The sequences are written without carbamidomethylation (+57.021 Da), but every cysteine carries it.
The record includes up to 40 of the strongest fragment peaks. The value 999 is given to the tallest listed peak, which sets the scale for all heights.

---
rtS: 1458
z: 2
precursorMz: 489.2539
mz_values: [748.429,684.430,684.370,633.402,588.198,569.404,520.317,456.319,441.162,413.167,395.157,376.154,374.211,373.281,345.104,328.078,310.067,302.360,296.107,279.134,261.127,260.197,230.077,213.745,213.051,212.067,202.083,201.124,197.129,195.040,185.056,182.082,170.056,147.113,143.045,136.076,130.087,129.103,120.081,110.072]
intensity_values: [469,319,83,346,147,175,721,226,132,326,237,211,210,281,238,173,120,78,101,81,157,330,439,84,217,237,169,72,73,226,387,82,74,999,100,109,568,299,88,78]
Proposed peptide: GGDIDM(+15.99)LLK
Confidence in the match: very strong
Competing matches: nothing close
Mods: oxidation on M6; Molecular formula: C41H72N10O15S; Calculated monoisotopic mass: 976.4899 Da; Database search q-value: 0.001
Peak identities:
- 129.103: y1-H2O
- 130.087: y1-NH3
- 147.113: y1
- 202.083: a3
- 212.067: b3-H2O
- 230.077: b3
- 260.197: y2
- 261.127: int M(+15.99)L
- 373.281: y3
- 374.211: int M(+15.99)LL
- 376.154: int IDM(+15.99)
- 456.319: y4-CH4SO
- 520.317: y4
- 684.430: y6-CH4SO
- 748.429: y6

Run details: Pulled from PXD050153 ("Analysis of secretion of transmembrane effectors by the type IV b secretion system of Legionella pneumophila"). Organism of origin: Legionella pneumophila. Digestion: trypsin. Tandem mass spectra were obtained on Q Exactive by means of HCD fragmentation.